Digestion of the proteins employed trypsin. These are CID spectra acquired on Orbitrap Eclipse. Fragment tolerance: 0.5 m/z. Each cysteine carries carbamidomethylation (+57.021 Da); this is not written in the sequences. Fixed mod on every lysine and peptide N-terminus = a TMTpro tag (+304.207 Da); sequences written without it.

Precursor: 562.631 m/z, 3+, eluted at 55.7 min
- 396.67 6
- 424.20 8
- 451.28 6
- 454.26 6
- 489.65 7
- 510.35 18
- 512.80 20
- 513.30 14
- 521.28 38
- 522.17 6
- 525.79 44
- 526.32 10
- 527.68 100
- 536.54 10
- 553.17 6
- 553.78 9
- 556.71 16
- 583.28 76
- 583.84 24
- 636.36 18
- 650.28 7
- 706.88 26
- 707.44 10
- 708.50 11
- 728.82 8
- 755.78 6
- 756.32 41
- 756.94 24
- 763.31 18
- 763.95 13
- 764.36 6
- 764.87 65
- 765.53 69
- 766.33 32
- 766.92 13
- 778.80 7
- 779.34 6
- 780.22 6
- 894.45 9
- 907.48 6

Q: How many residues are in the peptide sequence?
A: The peptide has 12 residues.

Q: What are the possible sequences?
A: {"SEDRGESFSLVR": 0.98}

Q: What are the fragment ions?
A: b4(2+) = 396.67, b6(2+) = 489.65, b2 = 521.28, b2 iso1 = 522.17, y9(2+) = 525.79, precursor-H2O(3+) = 556.71, y10(2+) = 583.28, b3 = 636.36, b9(2+) = 650.28, b10(2+) = 706.88, y6 = 708.50, b11(2+) = 756.32, y8 = 894.45

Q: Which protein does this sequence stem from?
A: Exo-alpha-sialidase (KY5_0966, A0A291Q3E1), residues 120 to 131.

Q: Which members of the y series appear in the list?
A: y6, y8, y9 and y10.

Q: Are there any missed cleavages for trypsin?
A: Cleavage did not occur after R4; the total is 1.